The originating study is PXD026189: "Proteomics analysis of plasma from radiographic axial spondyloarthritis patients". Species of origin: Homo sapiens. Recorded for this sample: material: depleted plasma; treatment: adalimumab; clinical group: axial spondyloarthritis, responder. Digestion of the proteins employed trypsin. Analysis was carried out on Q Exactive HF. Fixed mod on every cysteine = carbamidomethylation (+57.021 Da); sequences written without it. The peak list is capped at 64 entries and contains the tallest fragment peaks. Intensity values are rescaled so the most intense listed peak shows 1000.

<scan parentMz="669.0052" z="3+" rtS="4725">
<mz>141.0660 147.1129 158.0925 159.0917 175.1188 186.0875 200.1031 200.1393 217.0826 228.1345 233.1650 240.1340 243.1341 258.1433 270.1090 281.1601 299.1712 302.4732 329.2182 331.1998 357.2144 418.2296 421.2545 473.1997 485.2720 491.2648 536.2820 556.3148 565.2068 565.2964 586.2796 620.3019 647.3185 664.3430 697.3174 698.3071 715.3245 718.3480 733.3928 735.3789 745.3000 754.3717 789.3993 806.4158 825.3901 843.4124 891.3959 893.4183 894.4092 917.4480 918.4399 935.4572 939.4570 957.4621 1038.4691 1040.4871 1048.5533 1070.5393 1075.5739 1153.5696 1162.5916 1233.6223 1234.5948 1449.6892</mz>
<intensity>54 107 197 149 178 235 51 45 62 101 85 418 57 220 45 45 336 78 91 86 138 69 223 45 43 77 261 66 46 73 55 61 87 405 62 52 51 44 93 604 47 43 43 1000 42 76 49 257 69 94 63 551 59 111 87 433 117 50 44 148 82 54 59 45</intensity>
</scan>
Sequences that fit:
1. GSLVQASEANLQ(+0.98)AAQDFVR - 99%
Mods: deamidation on Q12 | Formula: C85H137N25O31 | Error: +1.3 ppm | Cleavages seen: 14 of 18 | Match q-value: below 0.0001 | From protein: Inter-alpha-trypsin inhibitor heavy chain H1 (ITIH1, P19827) | Position in protein: 342-360 | Species: Homo sapiens | Measured neutral mass: 2003.994 Da
Assignments: 158.0925 [y1-17]; 175.1188 [y1]; 186.0875 [int AN]; 200.1031 [int QA]; 200.1393 [int VQ-28]; 217.0826 [int SE]; 228.1345 [int VQ]; 240.1340 [b3-18]; 243.1341 [int LQ(+0.98)]; 258.1433 [b3]; 299.1712 [int VQA]; 329.2182 [a4]; 357.2144 [b4]; 421.2545 [y3]; 485.2720 [b5]; 536.2820 [y4]; 556.3148 [b6]; 647.3185 [y5-17]; 664.3430 [y5]; 718.3480 [y6-17]; 735.3789 [y6]; 754.3717 [b8-18]; 789.3993 [y7-17]; 806.4158 [y7]; 843.4124 [b9]; 917.4480 [y8-18]; 918.4399 [y8-17]; 935.4572 [y8]; 939.4570 [b10-18]; 957.4621 [b10]; 1048.5533 [y9]; 1070.5393 [b11]; 1162.5916 [y10]; 1233.6223 [y11]; 1449.6892 [y13]